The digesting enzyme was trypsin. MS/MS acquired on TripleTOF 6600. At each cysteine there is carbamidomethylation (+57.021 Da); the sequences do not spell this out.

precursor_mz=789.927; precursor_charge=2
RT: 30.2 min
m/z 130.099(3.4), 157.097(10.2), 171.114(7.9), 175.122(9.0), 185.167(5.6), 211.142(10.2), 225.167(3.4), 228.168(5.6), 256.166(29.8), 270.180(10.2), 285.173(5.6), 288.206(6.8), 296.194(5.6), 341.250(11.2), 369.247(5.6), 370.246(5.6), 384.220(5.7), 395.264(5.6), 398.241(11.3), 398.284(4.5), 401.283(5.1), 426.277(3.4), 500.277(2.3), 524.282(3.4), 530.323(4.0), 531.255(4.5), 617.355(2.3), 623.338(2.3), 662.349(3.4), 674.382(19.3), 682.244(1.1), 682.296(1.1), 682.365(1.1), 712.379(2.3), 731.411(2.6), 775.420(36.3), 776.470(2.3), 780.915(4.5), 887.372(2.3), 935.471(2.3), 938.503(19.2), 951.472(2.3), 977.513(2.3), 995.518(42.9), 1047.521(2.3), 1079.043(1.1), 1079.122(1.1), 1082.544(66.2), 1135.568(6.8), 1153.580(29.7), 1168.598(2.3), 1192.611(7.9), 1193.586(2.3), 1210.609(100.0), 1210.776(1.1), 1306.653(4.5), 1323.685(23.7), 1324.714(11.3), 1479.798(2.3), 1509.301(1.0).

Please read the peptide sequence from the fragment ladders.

Charge 2+ and m/z 789.927 put the neutral mass of the precursor at 1577.839 Da.

The y ions, taken from the C-terminus, build up from water plus a proton (19.018):
y1 175.122: +156.104 = R
y2 288.206: +113.084 = L/I
y3 401.283: +113.077 = L/I
y4 530.323: +129.040 = E
y5 617.355: +87.032 = S
y6 674.382: +57.027 = G
y7 775.420: +101.038 = T
y8 938.503: +163.083 = Y
y9 995.518: +57.015 = G
y10 1082.544: +87.026 = S
y11 1153.580: +71.036 = A
y12 1210.609: +57.029 = G
y13 1323.685: +113.076 = L/I
From the last y ion up to MH+: 255.16 = a gap that may be R + V (this step gives no order)

b-ion ladder, read starting at the N-terminus, from a single proton (1.007):
b ion 157.097: +156.090 = a gap that may be R, or G + V (this step gives no order)
b ion 256.166: +99.069 = V
b ion 369.247: +113.081 = L/I
b ion 426.277: +57.030 = G

Together the steps give (156.090 Da)VLGASGYTGSELLR, with each open stretch written as its mass. Read L as L or I.

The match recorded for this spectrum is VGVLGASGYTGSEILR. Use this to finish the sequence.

156.090 = VG (calculated 156.090)
Peptide mass: 1577.841 Da (calculated).

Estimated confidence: 99%
Ions assigned: y1 (175.122), y2 (288.206), y3 (401.283), y4 (530.323), y5 (617.355), y6 (674.382), y7 (775.420), y8 (938.503), y9 (995.518), y10 (1082.544), y11 (1153.580), y12 (1210.609), y13 (1323.685), y13^2 (662.349), y15 (1479.798), b2 (157.097), b3 (256.166), b4 (369.247), b5 (426.277), y9-H2O (977.513), y11-H2O (1135.568), y12-H2O (1192.611), y12-NH3 (1193.586), y13-NH3 (1306.653), a3 (228.168), precursor-H2O^2 (780.915), LG internal (171.114), GVL internal (270.180)